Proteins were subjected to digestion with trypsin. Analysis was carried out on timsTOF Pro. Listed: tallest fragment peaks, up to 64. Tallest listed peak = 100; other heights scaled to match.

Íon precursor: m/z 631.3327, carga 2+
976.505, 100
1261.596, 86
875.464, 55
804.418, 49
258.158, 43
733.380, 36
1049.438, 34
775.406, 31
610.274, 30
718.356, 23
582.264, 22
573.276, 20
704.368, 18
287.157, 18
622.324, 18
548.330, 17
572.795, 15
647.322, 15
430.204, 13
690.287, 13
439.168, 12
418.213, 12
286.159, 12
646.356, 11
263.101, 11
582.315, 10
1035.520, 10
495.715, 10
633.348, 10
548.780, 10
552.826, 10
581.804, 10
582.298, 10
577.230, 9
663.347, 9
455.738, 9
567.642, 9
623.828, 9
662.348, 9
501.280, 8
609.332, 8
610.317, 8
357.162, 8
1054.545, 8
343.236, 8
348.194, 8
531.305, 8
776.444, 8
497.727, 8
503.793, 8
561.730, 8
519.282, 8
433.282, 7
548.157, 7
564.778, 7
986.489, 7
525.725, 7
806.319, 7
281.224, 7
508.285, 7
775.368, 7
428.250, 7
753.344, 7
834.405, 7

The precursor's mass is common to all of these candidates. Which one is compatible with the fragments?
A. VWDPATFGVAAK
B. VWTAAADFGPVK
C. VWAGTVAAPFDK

Answer: B
Looking at matched b and y ions, we get 3 for A, 8 for B and 3 for C.

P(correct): 99%
Identified fragments:
- 258.158: a2
- 286.159: b2
- 343.236: y3
- 572.795: y11-H2O++
- 573.276: y11-NH3++
- 581.804: y11++
- 582.298: b6-H2O
- 622.324: prec-H2O++
- 662.348: y6
- 733.380: y7
- 804.418: y8
- 875.464: y9
- 976.505: y10